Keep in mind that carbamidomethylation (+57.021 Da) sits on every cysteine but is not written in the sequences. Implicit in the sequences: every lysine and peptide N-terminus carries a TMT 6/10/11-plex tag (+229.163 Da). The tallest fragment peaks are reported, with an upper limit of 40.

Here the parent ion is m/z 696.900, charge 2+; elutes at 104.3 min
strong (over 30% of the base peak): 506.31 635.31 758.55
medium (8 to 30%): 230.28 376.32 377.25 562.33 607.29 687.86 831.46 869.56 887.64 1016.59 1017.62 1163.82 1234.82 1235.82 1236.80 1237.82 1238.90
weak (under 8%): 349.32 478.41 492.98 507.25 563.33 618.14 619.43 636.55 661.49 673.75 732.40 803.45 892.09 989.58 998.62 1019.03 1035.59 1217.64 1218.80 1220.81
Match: FEEPVWK
Assignment confidence: 0.99
Runners-up: none
Modified residues: only the fixed ones
Chemical formula: C62[13C]8H103N11[15N]2O16
Bond coverage: 6 of 6
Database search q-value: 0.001
Protein match: Protein transport protein SEC13 (PAPYR_3823, A0ABQ8ULM1)
Position in protein: 321-327
Measured neutral mass: 1391.785 Da
Stretches of unproven order: none
Labelled peaks:
349.32,a1
376.32,y1
377.25,b1
478.41,a2
506.31,b2
507.25,b2 isotope
562.33,y2
563.33,y2 isotope
607.29,a3
635.31,b3
661.49,y3
687.86,precursor-H2O++
732.40,b4
758.55,y4
803.45,a5
831.46,b5
869.56,y5-H2O
887.64,y5
989.58,a6
998.62,y6-H2O
1016.59,y6

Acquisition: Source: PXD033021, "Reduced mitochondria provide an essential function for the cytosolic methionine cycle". Sample source (organism): Paratrimastix pyriformis. Sample conditions: material: cells; tmt channels: differential centrifugation subcellular fractions (LOPIT). The digest was prepared with trypsin. Which instrument and fragmentation? Orbitrap Fusion and CID. Fragment tolerance: 0.5 m/z.